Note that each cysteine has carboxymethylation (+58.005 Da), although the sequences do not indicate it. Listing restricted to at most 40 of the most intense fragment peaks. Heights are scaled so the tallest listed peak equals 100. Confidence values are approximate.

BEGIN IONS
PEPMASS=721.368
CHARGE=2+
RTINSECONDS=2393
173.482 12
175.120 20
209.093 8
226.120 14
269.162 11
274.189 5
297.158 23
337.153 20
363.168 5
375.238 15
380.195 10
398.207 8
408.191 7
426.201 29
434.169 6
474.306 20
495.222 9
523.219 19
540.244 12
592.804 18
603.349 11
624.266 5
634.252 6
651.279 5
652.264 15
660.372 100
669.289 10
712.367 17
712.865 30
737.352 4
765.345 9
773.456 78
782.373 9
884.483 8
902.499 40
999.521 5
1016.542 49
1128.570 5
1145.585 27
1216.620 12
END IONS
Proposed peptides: no reliable match

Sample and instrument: Taxon: Mytilus edulis. enzyme=trypsin. Spectra were acquired on Orbitrap Fusion.